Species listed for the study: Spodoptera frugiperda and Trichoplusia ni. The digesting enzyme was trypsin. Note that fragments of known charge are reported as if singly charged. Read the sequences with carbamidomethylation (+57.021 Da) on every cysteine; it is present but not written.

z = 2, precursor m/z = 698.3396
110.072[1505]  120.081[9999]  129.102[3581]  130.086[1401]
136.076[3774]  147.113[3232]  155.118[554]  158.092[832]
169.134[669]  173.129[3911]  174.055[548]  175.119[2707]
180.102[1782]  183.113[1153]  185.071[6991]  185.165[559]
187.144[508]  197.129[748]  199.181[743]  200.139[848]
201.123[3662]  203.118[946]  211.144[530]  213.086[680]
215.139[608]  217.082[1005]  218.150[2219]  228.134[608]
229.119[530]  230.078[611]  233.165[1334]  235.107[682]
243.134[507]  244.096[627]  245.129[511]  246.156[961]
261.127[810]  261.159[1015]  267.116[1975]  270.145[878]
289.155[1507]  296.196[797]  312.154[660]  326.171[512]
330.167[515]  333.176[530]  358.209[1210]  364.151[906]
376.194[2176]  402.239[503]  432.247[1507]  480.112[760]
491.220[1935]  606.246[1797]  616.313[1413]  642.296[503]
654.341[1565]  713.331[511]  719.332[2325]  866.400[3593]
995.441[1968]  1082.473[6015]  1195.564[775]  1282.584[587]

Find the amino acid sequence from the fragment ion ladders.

The precursor's neutral mass is 1394.665 Da, given m/z 698.3396 and charge 2+.

The y series is read from the C-terminus and starts from water plus a proton (19.018):
y1 175.119: +156.101 = R
y3 376.194: +201.075 = a gap that may be N + S (this step gives no order)
y4 491.220: +115.026 = D
y5 606.246: +115.026 = D
y6 719.332: +113.086 = L/I
y7 866.400: +147.068 = F
y8 995.441: +129.041 = E
y9 1082.473: +87.032 = S
y10 1195.564: +113.091 = L/I
y11 1282.584: +87.020 = S
Delta mass, final y ion to intact peptide (MH+): 113.09 = L/I

So far the sequence reads LSLSEFLDD[gap 201.075]R, with masses in place of the unread parts. Any L could be I.

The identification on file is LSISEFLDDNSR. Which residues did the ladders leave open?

NS weighs 201.075, for the gap of 201.075.
The whole peptide comes to 1394.668 Da, against 1394.665 measured.

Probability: 99%
Fragment ions: 120.081 = imm. F; 1082.473 = y9; 173.129 = a2; 201.123 = b2; 866.400 = y7; 175.119 = y1; 719.332 = y6; 376.194 = y3; 995.441 = y8; 491.220 = y4; 606.246 = y5; 233.165 = internal FL-CO; 183.113 = b2-H2O; 261.159 = internal FL; 217.082 = internal SE; 364.151 = internal SEF; 158.092 = y1-NH3; 296.196 = b3-H2O; 1195.564 = y10; 312.154 = internal ISE-H2O; 230.078 = internal DN; 1282.584 = y11; 229.119 = internal LD; 330.167 = internal ISE